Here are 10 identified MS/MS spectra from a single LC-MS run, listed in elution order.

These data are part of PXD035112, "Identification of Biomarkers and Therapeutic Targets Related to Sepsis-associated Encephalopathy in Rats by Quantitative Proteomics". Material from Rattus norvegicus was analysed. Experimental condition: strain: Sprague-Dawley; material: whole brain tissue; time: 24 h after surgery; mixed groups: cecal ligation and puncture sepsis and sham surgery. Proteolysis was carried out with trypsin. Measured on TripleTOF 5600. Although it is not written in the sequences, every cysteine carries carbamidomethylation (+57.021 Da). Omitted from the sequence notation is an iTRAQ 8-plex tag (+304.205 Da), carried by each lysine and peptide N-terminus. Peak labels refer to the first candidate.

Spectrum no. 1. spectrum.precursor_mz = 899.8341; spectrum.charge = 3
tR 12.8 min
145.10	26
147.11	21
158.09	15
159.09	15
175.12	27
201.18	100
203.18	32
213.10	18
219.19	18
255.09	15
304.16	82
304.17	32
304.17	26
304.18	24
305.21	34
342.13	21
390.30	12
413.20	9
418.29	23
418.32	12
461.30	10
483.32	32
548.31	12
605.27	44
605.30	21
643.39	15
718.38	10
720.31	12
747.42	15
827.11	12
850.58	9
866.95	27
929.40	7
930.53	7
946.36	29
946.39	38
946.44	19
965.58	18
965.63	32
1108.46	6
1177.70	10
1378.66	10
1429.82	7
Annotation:
mz,ion
158.09,y1-NH3
159.09,immonium W
304.16,y2
305.21,tag ion
390.30,a1
483.32,b3^2
605.27,y4
850.58,b2
946.39,y7
965.63,b3
1177.70,b5
Ranked matches:
1. IKDPDAAKPEDWDER - 90%
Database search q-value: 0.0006; From protein: Calreticulin (Calr, P18418); Order taken from the database: I1-K2, P4-D5, A6-K8, P9-D11, W12-D13, E14-R15

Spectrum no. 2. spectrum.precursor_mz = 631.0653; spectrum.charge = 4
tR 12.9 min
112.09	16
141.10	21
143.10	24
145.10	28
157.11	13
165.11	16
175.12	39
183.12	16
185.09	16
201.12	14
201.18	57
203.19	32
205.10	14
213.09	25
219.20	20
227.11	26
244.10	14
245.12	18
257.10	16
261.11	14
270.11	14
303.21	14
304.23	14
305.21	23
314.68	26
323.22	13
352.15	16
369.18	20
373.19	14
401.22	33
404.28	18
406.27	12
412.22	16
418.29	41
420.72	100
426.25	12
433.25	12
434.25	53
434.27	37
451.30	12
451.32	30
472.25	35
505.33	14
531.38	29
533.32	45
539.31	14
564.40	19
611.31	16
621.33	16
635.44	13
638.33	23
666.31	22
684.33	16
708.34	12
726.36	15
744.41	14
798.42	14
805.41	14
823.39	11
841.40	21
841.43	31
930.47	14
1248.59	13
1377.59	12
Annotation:
mz,ion
157.11,y1-H2O
175.12,y1
314.68,y5^2
373.19,internal ESR
401.22,y3
406.27,a1
420.72,y7^2
472.25,y4
505.33,a2
533.32,b2
726.36,y6-NH3
823.39,y7-NH3
841.43,b12^2
Ranked matches:
1. EVFGETLNESRDPDRAPER - 90%
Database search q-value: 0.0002; From protein: Potassium channel tetramerization domain containing 16 (Kctd16, A0ABK0M5I7); Order taken from the database: E1-V2, F3-D12, P13-D14, P17-E18

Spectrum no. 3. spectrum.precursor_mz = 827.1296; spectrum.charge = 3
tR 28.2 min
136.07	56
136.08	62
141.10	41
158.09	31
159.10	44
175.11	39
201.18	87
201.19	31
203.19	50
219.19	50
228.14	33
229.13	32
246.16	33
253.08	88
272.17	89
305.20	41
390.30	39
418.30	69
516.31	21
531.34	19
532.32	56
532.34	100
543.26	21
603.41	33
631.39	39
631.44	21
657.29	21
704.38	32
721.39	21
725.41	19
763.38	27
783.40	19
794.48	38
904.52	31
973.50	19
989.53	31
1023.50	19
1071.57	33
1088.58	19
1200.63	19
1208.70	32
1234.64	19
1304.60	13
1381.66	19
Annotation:
mz,ion
136.07,immonium Y
272.17,y2
390.30,a1
418.30,b1
532.32,y6-NH3^2
532.34,b2
603.41,a3
794.48,b4
1071.57,b6
1200.63,b7
1208.70,y8
Ranked matches:
1. INVYYNEAAGNKYVPR - 90%
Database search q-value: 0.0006; Order taken from the database: V3-Y4, Y5-N6, A9-V14, P15-R16

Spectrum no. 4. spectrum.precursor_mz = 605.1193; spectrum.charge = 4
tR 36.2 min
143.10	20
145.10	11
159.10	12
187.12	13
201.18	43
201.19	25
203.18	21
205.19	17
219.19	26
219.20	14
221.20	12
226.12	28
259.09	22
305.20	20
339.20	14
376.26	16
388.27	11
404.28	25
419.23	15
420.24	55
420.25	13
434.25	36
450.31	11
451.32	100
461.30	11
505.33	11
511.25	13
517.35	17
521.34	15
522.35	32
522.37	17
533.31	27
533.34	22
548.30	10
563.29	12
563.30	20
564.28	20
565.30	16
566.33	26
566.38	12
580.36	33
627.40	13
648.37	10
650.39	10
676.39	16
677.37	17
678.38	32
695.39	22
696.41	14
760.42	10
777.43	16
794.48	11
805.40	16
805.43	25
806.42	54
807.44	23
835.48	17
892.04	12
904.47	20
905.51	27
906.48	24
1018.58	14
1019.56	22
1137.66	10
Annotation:
mz,ion
420.24,b1
451.32,y1
505.33,a2
522.35,y2
533.31,b2
580.36,b5^2
835.48,b10^2
Ranked matches:
1. DLPPKPQLGDLLAK - 90%
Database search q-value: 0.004; Order taken from the database: P3-K5, P6-D10

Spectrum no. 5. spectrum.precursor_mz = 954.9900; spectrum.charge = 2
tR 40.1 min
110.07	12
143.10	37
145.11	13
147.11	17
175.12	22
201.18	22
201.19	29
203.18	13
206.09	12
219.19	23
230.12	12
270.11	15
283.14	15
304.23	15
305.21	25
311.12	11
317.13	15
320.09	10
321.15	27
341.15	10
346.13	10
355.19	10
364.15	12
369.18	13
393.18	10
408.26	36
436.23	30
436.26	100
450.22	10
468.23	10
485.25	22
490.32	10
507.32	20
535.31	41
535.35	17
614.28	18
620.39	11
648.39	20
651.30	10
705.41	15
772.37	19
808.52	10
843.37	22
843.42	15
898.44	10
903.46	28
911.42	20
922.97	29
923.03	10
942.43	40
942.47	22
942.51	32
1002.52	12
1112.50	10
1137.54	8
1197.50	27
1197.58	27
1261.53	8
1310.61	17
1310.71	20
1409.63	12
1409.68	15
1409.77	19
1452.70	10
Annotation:
mz,ion
175.12,y1
230.12,internal AAS
320.09,internal GM[Oxidation]D
321.15,y2-NH3
364.15,internal SEF
408.26,a1
436.26,b1
468.23,y3-NH3
485.25,y3
507.32,a2
772.37,y6
942.47,y8
Ranked matches:
1. MVIGM[Oxidation]DVAASEFYR - 98%
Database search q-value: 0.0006; From protein: Gamma-enolase (Eno2, P07323); Order taken from the database: V2-D6, V7-A8, A9-E11, F12-Y13

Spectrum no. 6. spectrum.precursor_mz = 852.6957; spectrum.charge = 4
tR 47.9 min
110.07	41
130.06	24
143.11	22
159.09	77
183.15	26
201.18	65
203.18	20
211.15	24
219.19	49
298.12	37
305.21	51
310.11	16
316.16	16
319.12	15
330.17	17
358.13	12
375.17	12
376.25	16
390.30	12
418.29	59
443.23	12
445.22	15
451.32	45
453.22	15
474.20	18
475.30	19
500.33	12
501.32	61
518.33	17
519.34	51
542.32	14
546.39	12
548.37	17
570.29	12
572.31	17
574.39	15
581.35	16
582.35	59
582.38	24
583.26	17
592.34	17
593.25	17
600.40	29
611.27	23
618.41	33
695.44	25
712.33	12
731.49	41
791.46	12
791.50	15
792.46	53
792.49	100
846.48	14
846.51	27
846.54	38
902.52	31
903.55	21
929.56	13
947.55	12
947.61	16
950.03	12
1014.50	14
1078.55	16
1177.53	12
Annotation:
mz,ion
110.07,immonium H
159.09,immonium W
305.21,tag ion
390.30,a1
418.29,b1
451.32,y1
501.32,b2-H2O
519.34,b2
582.35,y2
600.40,b3-H2O
618.41,b3
695.44,y3
731.49,b4
792.49,y4
846.51,b5
929.56,b6-H2O
947.55,b6
1014.50,b16^2
Ranked matches:
1. LTVIDTPGFGDHINNENCWQPIMK - 90%
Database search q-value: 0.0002; Order taken from the database: P7-E16, N17-Q20

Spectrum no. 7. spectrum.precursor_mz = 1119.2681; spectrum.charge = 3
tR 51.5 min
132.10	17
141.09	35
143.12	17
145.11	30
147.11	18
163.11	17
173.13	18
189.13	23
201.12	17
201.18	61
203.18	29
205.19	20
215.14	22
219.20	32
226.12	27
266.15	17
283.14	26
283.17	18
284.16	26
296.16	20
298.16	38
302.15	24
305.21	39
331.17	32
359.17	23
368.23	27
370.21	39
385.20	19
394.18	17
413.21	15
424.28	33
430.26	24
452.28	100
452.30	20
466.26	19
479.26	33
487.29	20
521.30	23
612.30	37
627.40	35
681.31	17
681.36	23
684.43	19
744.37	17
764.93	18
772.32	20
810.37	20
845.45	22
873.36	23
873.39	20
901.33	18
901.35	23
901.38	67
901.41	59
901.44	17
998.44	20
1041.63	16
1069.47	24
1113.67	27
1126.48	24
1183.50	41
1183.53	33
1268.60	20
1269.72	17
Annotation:
mz,ion
132.10,y1
226.12,internal PAG
283.14,internal PAGG
305.21,tag ion
359.17,internal GPGF
370.21,y4-H2O
424.28,a1
452.28,b1
487.29,y5
612.30,b2
764.93,y13^2
845.45,y9
873.39,a4
901.38,b4
998.44,b5
1069.47,b6
1126.48,b7
1183.53,b8
Ranked matches:
1. FCCEPAGGLTSLTEPPKGPGFGVQAGL - 90%
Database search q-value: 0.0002; From protein: NADH dehydrogenase [ubiquinone] flavoprotein 2, mitochondrial (Ndufv2, P19234); Order taken from the database: C3-E4, L9-E14, P15-G18, P19-G22, V23-G26

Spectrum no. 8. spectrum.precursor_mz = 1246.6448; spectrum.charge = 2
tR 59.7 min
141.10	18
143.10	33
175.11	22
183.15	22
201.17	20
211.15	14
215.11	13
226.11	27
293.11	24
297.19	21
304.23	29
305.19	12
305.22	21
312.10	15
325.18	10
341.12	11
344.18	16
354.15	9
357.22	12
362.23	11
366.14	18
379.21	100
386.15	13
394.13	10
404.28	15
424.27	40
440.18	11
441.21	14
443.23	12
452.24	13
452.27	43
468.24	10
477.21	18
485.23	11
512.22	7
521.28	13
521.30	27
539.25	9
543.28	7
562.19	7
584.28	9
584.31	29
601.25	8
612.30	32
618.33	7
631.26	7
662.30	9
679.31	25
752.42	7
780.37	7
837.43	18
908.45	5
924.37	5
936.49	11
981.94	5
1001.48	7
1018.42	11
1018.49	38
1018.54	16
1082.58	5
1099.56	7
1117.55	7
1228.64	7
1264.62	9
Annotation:
mz,ion
175.11,y1
379.21,y3
440.18,internal YEF
452.27,b1
468.24,internal PLEQ
477.21,y4-NH3
584.31,a2
612.30,b2
679.31,y6
837.43,b5
936.49,b6
1001.48,y9-NH3
1018.49,y9
1099.56,b7
1117.55,y10
1264.62,y11
Ranked matches:
1. FCPAGVYEFVPLEQGDGFR - 99%
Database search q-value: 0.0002; From protein: Electron transfer flavoprotein-ubiquinone oxidoreductase, mitochondrial (Etfdh, Q6UPE1); Order taken from the database: P3-G5, P11-E13, Q14-D16, G17-F18

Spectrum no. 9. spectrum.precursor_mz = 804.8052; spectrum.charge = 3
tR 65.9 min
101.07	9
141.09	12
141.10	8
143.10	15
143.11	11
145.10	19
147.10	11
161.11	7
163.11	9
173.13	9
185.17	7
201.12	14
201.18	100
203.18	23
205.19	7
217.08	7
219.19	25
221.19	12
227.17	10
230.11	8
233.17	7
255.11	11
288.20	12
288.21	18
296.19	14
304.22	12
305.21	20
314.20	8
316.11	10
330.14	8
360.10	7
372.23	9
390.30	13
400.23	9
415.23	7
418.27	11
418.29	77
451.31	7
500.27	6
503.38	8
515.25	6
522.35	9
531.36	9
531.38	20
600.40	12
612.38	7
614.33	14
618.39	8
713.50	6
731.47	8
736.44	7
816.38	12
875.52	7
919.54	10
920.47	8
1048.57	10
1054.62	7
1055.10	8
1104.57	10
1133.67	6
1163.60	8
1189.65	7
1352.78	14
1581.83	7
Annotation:
mz,ion
296.19,internal LSL-H2O
314.20,internal LSL
316.11,internal DEA
360.10,internal DDE
390.30,a1
418.29,b1
451.31,y1
503.38,a2
522.35,y2
531.38,b2
600.40,b3-H2O
612.38,y8^2
736.44,y4
875.52,y5-NH3
1189.65,b8
1352.78,y9
Ranked matches:
1. LLSLVDDEAFIRDVAK - 90%
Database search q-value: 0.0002; From protein: Glycogen phosphorylase, brain form (Pygb, P53534); Order taken from the database: S3-D7, A9-R12, D13-V14

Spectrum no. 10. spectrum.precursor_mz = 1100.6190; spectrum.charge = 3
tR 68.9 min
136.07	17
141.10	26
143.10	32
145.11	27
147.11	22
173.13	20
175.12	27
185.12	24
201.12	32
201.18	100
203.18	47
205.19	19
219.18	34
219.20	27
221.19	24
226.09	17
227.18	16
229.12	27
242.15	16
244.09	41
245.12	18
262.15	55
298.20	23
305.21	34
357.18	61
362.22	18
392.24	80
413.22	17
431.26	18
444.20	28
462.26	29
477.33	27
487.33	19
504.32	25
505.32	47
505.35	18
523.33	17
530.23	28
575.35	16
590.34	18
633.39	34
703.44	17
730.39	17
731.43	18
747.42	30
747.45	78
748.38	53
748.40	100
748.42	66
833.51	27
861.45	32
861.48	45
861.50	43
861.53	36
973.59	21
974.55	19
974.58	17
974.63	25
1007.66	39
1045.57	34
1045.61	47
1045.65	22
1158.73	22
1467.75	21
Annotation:
mz,ion
175.12,y1
245.12,y2-NH3
262.15,y2
392.24,b1
462.26,y4
477.33,a2
504.32,y6^2
505.32,b2
575.35,y5
633.39,b3
730.39,b4-H2O
748.42,b4
861.50,b5
974.58,b6
1007.66,y6
1045.61,b7
Ranked matches:
1. SLQDIIAILGM[Oxidation]DELSEEDKLTVSR - 90%
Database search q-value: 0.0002; Order taken from the database: I8-D18, T21-V22